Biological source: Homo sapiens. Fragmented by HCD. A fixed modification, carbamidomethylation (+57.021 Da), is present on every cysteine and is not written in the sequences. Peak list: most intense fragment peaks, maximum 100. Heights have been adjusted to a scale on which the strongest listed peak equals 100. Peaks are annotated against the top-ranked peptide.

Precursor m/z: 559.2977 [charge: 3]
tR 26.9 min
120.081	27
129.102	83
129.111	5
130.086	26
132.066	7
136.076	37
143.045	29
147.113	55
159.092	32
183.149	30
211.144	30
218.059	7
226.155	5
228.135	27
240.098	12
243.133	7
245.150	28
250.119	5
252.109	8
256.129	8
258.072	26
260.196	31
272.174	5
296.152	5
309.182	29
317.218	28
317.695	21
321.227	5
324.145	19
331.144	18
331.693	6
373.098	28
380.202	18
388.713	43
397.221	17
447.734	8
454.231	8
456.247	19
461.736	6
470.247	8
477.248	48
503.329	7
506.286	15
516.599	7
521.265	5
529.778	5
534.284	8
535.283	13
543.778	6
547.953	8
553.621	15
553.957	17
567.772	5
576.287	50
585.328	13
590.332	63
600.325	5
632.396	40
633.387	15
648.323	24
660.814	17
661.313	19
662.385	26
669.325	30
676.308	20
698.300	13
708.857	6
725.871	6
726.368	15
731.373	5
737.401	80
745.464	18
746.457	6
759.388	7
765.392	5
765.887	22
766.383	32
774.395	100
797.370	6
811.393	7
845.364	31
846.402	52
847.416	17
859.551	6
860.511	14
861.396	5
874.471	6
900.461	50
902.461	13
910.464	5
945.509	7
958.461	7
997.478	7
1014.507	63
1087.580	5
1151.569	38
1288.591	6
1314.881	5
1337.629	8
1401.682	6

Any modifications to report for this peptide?
No.

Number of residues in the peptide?
Length: 13 residues.

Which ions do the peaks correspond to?
  147.113 y1+
  260.196 y2+
  317.218 y3+
  477.248 y4+
  590.332 y5+
  737.401 y6+
  900.461 y7+
  1014.507 y8+
  1151.569 y9+
  576.287 y9++
  1337.629 y10+
  669.325 y10++
  725.871 y11++
  774.395 y12++
  516.599 y12+++
  226.155 b2+
  662.385 b5+
  331.693 b5++
  388.713 b6++
  470.247 b7++
  543.778 b8++
  600.325 b9++
  708.857 b11++
  765.392 b12++
  129.102 y1-H2O+
  130.086 y1-NH3+
  997.478 y8-NH3+
  567.772 y9-NH3++
  660.814 y10-NH3++
  765.887 y12-NH3++
  321.227 b3-H2O+
  759.388 b6-NH3+
  380.202 b6-NH3++
  461.736 b7-NH3++
  553.621 prec-NH3+++
  183.149 int. PL-CO
  211.144 int. PL
  218.059 int. CG
  252.109 int. HN
  296.152 int. WH-CO
  324.145 int. WH
  331.144 int. LCG
  397.221 int. PLW
  534.284 int. PLWH
  648.323 int. PLWHN
  811.393 int. PLWHNY
  120.081 imm(F)
  136.076 imm(Y)
  159.092 imm(W)
  553.957 prec-NH3+++ 13C
  661.313 y10-NH3++ 13C
  766.383 y12-NH3++ 13C

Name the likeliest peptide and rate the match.
KPLWHNYFLCGLK
Match probability: 99%
Alternative assignments: none found